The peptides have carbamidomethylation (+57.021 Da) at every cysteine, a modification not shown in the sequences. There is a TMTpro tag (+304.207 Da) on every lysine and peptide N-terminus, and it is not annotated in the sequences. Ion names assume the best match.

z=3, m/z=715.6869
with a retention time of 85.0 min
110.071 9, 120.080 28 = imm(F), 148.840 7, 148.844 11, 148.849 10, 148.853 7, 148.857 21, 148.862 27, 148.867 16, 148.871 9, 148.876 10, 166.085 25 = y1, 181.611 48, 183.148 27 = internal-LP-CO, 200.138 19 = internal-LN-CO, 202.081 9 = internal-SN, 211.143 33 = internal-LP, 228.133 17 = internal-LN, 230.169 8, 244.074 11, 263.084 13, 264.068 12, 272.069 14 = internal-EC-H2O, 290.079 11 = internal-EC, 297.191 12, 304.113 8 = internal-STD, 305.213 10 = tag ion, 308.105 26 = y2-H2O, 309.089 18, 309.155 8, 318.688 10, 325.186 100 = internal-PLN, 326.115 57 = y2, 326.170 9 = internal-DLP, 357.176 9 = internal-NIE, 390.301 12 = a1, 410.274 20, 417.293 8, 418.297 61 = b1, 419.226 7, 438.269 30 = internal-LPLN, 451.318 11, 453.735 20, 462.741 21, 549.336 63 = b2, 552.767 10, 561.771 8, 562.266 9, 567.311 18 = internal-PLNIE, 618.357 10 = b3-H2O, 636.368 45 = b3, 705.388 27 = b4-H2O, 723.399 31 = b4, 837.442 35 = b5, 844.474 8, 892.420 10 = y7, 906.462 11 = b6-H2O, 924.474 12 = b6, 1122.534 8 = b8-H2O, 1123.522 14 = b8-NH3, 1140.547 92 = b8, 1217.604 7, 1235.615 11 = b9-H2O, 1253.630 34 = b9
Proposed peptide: LMSSNSTDLPLNIECF (near certain, 99%)
Modified residues: only the fixed ones
Precursor error: -3.1 ppm
Intensity explained: 70%
Bond coverage: 10 of 15
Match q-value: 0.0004
Source protein: Heat shock protein 105 kDa (HSPH1, Q92598)
Organism: Homo sapiens
Order taken from the database: T7-D8, P10-E14

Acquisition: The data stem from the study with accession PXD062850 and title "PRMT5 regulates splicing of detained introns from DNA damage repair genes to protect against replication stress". organism=Homo sapiens. The study asks why Merkel cell carcinoma cells are sensitive to PRMT5 inhibition. Cells were treated with a PRMT5 inhibitor for 4, 8 or 12 days and profiled by multiplexed TMT proteomics, alongside CRISPR screening and transcriptome analysis of detained intron splicing. Sample details: material: Merkel cell carcinoma cells. Proteolysis: trypsin. Note that the data were acquired on Orbitrap Eclipse with HCD fragmentation.